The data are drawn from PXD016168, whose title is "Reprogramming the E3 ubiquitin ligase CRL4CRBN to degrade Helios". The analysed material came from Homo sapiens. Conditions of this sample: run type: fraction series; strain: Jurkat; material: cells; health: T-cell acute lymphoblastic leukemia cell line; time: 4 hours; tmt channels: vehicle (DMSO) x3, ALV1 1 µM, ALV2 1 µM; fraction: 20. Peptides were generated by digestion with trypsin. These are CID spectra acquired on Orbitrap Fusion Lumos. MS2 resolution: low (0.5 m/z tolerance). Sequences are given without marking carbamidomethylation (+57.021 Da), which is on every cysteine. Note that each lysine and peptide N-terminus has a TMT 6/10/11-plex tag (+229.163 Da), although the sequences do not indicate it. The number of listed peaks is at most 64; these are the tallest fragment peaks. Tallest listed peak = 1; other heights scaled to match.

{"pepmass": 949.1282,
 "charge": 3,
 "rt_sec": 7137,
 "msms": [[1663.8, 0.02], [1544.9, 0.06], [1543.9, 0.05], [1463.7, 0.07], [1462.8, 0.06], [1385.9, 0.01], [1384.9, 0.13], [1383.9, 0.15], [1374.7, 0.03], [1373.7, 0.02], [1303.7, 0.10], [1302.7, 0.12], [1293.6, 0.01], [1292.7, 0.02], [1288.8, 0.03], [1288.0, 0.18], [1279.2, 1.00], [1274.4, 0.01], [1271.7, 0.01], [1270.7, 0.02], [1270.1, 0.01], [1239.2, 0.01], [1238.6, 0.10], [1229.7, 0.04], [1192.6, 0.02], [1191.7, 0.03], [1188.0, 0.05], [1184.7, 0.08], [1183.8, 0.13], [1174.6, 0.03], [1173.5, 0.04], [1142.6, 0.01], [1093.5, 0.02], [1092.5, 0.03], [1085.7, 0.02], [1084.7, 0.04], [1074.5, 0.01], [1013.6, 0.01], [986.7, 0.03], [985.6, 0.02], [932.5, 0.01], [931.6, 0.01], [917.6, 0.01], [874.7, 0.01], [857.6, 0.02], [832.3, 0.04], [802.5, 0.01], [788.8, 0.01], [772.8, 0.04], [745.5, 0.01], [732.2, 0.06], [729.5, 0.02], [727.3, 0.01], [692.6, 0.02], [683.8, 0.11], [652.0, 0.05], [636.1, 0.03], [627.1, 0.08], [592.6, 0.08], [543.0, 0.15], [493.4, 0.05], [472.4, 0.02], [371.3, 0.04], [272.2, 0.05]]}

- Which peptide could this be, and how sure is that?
  DQQQQQVVSLCPDDTECLTVPR (99%)

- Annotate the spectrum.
  m/z 1288.0: b_20++
m/z 543.0: b_7++
m/z 1383.9: b_10
m/z 1384.9: b_10 13C
m/z 1183.8: b_8
m/z 1302.7: y_11
m/z 1303.7: y_11 13C
m/z 1238.6: b_19++
m/z 1184.7: b_8 13C
m/z 592.6: b_8++
m/z 1463.7: y_12 13C
m/z 1462.8: y_12
m/z 732.2: y_12++
m/z 1544.9: b_11 13C
m/z 272.2: y_2
m/z 493.4: b_6++
m/z 1543.9: b_11
m/z 652.0: y_11++
m/z 371.3: y_3
m/z 832.3: y_14++
m/z 772.8: b_11++
m/z 1084.7: b_7
m/z 636.1: b_9++
m/z 472.4: y_4
m/z 1085.7: b_7 13C
m/z 985.6: b_6
m/z 729.5: b_4
m/z 1270.7: b_9
m/z 745.5: y_6
m/z 1271.7: b_9 13C

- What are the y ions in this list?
  y2, y3, y4, y6, y11, y12 and y14.

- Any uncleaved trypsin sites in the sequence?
  Zero missed sites.

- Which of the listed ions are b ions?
  b4, b6, b7, b8, b9, b10, b11, b19 and b20.